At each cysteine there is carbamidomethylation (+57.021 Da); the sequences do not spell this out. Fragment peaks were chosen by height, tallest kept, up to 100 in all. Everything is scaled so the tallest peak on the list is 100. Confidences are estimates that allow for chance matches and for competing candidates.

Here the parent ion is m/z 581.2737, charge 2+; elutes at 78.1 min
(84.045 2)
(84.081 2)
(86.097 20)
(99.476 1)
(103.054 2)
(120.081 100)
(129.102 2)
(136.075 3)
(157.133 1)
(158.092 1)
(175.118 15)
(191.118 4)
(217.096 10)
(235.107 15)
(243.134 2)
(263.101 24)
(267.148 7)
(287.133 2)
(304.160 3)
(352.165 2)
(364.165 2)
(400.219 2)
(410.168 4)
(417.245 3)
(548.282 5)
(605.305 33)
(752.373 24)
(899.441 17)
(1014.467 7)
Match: FDFFGMLER
Probability: 0.99
Competing matches: none in contention
Error: +0.3 ppm; Share of listed intensity explained: 89%; Bonds covered: 8 of 8; Taxon: Phaeodactylum tricornutum; Precursor neutral mass: 1160.533 Da
Peak annotations: 84.045 [imm(E-H2O)], 86.097 [imm(L/I)], 120.081 [imm(F)], 158.092 [y1-NH3], 175.118 [y1], 235.107 [a2], 243.134 [int LE], 263.101 [b2], 287.133 [y2-NH3], 304.160 [y2], 352.165 [int FFG], 400.219 [y3-NH3], 410.168 [b3], 417.245 [y3], 548.282 [y4], 605.305 [y5], 752.373 [y6], 899.441 [y7], 1014.467 [y8]

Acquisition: Sample organism: Phaeodactylum tricornutum. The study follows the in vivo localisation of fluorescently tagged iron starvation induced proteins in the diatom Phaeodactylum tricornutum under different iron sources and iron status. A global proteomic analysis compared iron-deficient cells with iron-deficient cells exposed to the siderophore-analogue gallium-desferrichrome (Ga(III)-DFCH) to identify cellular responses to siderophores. Sample details: material: cells. Digested with trypsin. Instrument | Q Exactive Plus.